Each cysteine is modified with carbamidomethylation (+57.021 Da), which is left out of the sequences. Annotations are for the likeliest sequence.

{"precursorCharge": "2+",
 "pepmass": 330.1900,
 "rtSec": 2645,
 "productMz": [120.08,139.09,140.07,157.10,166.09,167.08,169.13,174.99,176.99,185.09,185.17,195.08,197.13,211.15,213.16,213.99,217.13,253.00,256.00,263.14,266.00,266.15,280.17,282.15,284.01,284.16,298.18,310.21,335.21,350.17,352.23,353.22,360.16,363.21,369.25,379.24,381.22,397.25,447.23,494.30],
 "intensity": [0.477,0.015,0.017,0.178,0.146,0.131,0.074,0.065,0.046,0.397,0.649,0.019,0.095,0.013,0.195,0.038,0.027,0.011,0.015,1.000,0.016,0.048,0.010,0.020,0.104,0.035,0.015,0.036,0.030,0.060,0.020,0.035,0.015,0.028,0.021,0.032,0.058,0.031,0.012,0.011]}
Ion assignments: [(166.09, "y1 +F"), (263.14, "y2 +P"), (350.17, "y3 +S"), (447.23, "y4 +P"), (213.16, "b2 +VI"), (310.21, "b3 +P"), (397.25, "b4 +S"), (494.30, "b5 +P"), (379.24, "b4-H2O"), (185.17, "a2"), (369.25, "a4"), (157.10, "int. PS-CO"), (167.08, "int. PS-H2O"), (185.09, "int. PS"), (211.15, "int. IP"), (280.17, "int. IPS-H2O"), (282.15, "int. PSP"), (298.18, "int. IPS"), (120.08, "immonium F")]
Best hit: VIPSPF (0.80)

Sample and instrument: Organism of origin: Homo sapiens. Method used for fragmentation: HCD.